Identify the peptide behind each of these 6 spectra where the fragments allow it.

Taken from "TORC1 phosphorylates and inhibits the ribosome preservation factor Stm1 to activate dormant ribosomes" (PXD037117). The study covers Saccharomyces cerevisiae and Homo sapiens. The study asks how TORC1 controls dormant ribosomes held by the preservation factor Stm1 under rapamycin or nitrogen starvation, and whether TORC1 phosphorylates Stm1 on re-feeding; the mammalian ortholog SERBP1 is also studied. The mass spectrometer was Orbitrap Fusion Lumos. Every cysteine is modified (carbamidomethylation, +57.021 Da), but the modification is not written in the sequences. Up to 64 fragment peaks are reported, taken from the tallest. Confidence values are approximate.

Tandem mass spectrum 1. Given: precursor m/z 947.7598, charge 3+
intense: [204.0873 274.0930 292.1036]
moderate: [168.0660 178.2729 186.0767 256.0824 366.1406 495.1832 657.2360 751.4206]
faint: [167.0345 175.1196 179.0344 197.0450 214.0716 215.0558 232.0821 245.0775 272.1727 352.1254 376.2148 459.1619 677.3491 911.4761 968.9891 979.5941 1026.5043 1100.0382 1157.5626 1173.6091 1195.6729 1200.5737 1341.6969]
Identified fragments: -
Proposed sequence: no confident match

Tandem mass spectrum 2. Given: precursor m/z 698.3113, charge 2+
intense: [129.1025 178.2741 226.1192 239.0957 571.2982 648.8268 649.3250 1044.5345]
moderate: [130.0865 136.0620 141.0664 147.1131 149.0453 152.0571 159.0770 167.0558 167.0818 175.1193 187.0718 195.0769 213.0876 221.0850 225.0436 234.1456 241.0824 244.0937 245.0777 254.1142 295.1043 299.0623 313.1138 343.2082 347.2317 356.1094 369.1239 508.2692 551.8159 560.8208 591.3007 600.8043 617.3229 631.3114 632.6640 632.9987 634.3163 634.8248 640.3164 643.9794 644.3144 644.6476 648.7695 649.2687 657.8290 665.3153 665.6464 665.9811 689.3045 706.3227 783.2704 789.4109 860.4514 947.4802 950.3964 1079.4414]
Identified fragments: 147.11: y1 +K, 347.23: y3 +SL, 789.41: y8, 860.45: y9 +A, 947.48: y10 +S, 1044.53: y11 +P, 571.30: y12++ +P, 129.10: y1-H2O, 130.09: y1-NH3, 254.11: b3-H3PO4, 649.33: precursor-H3PO4++, 689.30: precursor-H2O++
Proposed sequence: SS(ph)PPSAGNSPSSLK - likely, 65%; else S(ph)SPPSAGNSPSSLK - unlikely, 30%
Localization is not certain.

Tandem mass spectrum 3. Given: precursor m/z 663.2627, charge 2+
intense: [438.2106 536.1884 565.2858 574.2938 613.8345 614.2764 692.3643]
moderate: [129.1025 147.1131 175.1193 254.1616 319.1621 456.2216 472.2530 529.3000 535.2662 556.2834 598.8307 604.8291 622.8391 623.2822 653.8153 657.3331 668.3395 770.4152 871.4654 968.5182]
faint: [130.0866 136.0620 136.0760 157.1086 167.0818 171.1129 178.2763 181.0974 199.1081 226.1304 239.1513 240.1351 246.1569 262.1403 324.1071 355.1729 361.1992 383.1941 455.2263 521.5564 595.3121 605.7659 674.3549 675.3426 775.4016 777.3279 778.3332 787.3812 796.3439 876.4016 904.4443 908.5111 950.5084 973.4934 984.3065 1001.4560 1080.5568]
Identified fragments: 175.12: y1 +R, 361.20: y2 +W, 595.31: y4 +PH, 692.36: y5 +P, 324.11: b2 +RS(ph), 157.11: y1-H2O, 675.34: y5-NH3, 775.40: y6-H3PO4, 904.44: y7-H3PO4, 226.13: b2-H3PO4, 355.17: b3-H3PO4, 536.19: b4-H3PO4, 614.28: precursor-H3PO4++
Proposed sequence: RS(ph)ET(ph)PPHWR - confident, 99%
Mods: phosphorylation on S2 and phosphorylation on T4
Order taken from the database: R1-S2, E3-T4, P6-H7

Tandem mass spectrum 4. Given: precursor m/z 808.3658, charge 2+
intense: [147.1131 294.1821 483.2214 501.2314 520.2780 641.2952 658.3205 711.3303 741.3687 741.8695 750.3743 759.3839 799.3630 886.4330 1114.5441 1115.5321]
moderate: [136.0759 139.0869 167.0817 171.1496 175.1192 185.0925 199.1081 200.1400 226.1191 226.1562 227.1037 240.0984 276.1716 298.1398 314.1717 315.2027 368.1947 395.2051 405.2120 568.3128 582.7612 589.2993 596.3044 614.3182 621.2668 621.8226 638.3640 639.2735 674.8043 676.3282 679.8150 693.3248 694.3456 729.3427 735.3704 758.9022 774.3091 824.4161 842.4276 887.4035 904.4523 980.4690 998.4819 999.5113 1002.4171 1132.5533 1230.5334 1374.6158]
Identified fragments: 147.11: y1 +K, 294.18: y2 +F, 520.28: y4 +PE, 774.31: y6 +SS(ph), 1002.42: y8 +DI, 1230.53: y10 +DI, 679.82: y11++ +K, 501.23: b5, 614.32: b6 +I, 729.34: b7 +D, 842.43: b8 +I, 276.17: y2-H2O, 405.21: y3-H2O, 589.30: y5-H3PO4, 676.33: y6-H3PO4, 1132.55: y10-H3PO4, 240.10: b3-H2O, 368.19: b4-H2O, 483.22: b5-H2O, 596.30: b6-H2O, 711.33: b7-H2O, 824.42: b8-H2O, 998.48: b10-H3PO4, 759.38: precursor-H3PO4++, 799.36: precursor-H2O++, 199.11: internal PE-CO, 200.14: internal AK, 227.10: internal PE
Proposed sequence: EGAKDIDISS(ph)PEFK - probable, 90%; else EGAKDIDIS(ph)SPEFK - unlikely, 5%
Localization is not certain.
Mods: phosphorylation on S10
Order taken from the database: E1-A3, S9-S10, P11-E12

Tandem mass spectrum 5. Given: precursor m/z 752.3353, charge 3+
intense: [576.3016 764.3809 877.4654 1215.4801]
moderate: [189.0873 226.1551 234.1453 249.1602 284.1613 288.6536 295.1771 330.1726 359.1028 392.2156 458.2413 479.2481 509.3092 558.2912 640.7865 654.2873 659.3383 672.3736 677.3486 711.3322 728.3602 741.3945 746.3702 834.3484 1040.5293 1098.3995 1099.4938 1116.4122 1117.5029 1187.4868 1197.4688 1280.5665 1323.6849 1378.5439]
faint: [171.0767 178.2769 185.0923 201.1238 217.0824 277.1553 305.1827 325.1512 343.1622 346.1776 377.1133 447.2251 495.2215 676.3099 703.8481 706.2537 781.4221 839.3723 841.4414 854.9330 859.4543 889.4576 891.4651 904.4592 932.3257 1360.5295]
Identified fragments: 234.15: y2 +SK, 305.18: y3 +A, 392.22: y4 +S, 479.25: y5 +S, 576.30: y6 +P, 288.65: y6++, 677.35: y7 +T, 764.38: y8 +S, 877.47: y9 +L, 1040.53: y10 +Y, 1323.68: y13 +PSV, 217.08: b2 +DT, 377.11: b3 +C, 932.33: b7, 1116.41: b9 +PS, 1215.48: b10 +V, 1378.54: b11 +Y, 558.29: y6-H2O, 659.34: y7-H2O, 330.17: y7-H2O++, 746.37: y8-H2O, 859.45: y9-H2O, 359.10: b3-H2O, 706.25: b6-H3PO4, 834.35: b7-H3PO4, 1098.40: b9-H2O, 1117.50: b10-H3PO4, 1197.47: b10-H2O, 1280.57: b11-H3PO4, 1360.53: b11-H2O, 640.79: b11-H3PO4++, 189.09: a2, 1187.49: a10, 185.09: internal PS, 201.12: internal LS, 226.16: internal PK, 249.16: internal YL-CO, 277.16: internal YL, 284.16: internal PSV, 343.16: internal PSSA, 447.23: internal PSVY, 509.31: internal PKPSV, 672.37: internal PKPSVY
Proposed sequence: DTCYS(ph)PKPSVYLSTPSSASK - confident, 99%
Mods: phosphorylation on S5
Order taken from the database: D1-T2, Y4-K7, P8-S9, S19-K20

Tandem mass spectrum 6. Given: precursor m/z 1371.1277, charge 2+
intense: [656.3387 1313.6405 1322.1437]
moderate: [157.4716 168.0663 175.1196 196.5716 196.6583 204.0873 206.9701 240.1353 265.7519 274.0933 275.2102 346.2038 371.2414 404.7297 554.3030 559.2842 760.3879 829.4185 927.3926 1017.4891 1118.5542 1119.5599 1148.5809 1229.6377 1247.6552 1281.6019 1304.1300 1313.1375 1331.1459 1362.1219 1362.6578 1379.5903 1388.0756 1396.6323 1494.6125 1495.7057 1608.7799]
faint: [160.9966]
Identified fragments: -
Proposed sequence: no reliable match